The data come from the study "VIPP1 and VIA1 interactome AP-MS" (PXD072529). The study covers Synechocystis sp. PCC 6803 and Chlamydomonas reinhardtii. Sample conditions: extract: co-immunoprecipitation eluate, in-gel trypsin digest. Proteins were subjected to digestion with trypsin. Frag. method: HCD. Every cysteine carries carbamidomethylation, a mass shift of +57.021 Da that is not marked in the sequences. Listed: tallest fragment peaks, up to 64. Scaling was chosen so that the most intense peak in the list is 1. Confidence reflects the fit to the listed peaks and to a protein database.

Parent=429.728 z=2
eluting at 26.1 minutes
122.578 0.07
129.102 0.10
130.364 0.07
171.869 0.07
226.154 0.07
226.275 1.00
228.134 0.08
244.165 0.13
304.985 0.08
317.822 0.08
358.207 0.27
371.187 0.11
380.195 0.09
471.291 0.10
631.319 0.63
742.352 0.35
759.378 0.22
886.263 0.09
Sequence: VQCLGGPK
Reliability: almost certain, 99%
Monoisotopic mass: 857.4429 Da | Explained intensity: 56% | Bond coverage: 5 of 7 | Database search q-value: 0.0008 | Protein's organism: Chlamydomonas reinhardtii | Order not fixed by the main ion series: P7-K8
Fragment matches:
  129.10 y1-H2O
  226.15 y2-H2O
  228.13 b2
  244.17 y2
  358.21 y4
  380.20 y7++
  471.29 y5
  631.32 y6
  742.35 y7-NH3
  759.38 y7